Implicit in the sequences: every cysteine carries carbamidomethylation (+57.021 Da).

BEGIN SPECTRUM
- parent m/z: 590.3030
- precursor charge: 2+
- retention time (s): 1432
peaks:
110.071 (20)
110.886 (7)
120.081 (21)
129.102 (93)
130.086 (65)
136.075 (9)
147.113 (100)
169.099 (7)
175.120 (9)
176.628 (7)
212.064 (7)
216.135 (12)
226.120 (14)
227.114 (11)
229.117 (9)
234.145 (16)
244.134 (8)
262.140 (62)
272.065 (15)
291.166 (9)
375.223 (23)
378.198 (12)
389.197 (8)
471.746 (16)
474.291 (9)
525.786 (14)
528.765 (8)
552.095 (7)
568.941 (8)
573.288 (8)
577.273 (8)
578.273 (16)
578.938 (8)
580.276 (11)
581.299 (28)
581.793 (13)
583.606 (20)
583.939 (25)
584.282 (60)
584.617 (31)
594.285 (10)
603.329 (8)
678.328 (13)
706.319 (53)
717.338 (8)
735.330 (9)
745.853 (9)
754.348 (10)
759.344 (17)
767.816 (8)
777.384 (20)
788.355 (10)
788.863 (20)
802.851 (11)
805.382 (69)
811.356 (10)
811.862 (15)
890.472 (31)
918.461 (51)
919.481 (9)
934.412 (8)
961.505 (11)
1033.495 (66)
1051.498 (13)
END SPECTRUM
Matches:
  ERYQEVLDK: very strong
Modified residues: none; Chemical formula: C51H82N14O18; Calculated mass: 1178.5932 Da; Neutral mass: 1178.591 Da; Order not fixed by the main ion series: R2-Q4
Identified fragments:
y1 147.113
y1-18 129.102
b6 805.382
b8 1033.495
y1-17 130.086
y2 262.140
b5 706.319
b7 918.461
a7 890.472
precursor-18(2+) 581.299
y3 375.223
a6 777.384
y8(2+) 525.786
precursor-17(2+) 581.793
b6-17 788.355
internal EV 229.117
Y immonium 136.075
y4 474.291
y5 603.329
b4 577.273

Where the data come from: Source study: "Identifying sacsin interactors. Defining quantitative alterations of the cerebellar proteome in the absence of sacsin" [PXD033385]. Organisms in this study: Homo sapiens and Mus musculus. Conditions of this sample: strain: C57BL/6; material: cerebellum; genotype: Sacs knockout; extract: whole tissue lysate (8 M urea); method: Orbitrap Exploris 480. Digestion of the proteins employed trypsin. Fragmentation by HCD.